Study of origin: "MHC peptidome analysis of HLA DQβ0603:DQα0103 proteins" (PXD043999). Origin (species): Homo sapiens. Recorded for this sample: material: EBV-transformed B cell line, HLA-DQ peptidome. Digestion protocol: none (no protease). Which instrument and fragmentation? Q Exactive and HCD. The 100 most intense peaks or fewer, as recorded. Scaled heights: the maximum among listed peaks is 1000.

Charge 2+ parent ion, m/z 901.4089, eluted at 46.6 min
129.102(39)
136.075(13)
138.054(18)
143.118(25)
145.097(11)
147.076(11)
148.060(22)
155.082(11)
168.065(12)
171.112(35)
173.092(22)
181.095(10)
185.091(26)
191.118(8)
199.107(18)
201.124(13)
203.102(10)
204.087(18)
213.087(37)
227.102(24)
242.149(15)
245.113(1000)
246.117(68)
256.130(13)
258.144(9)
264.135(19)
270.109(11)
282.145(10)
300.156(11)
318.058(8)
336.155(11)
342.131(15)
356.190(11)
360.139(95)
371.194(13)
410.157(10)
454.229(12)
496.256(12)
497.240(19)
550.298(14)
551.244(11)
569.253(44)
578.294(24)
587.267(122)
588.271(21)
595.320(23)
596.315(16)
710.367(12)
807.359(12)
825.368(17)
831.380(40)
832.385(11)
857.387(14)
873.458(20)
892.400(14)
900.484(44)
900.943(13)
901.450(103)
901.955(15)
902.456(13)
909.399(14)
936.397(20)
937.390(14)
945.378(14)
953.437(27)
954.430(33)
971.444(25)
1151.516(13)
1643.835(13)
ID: GLANGTVNDEPTTATDPE 90%
Calculated monoisotopic mass: 1800.8014 Da; Explained intensity: 74%; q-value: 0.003; Order not shown by the fragments: G1-L2, G5-E10, P11-T15
What each peak is: y1 +E (148.06), y2 +P (245.11), y3 +D (360.14), y8 (831.38), b2 +GL (171.11), b3 +A (242.15), b4 +N (356.19), b10 (971.44), y2-H2O (227.10), y3-H2O (342.13), b6-H2O (496.26), b6-NH3 (497.24), b7-H2O (595.32), b9-NH3 (825.37), b10-H2O (953.44), b12-H2O (1151.52), a2 (143.12), precursor-H2O++ (892.40), internal-TA-CO (145.10), internal-TA-H2O (155.08), internal-TA (173.09), internal-PT-H2O (181.10), internal-DP-CO (185.09), internal-PT (199.11), internal-TV (201.12), internal-TT (203.10), internal-DP (213.09), internal-GTV (258.14), internal-PTT-H2O (282.15), internal-PTT (300.16), internal-PTTA (371.19), internal-PTTATD (587.27), y2 M+1 (246.12), internal-PTTATD M+1 (588.27), y8 M+1 (832.39)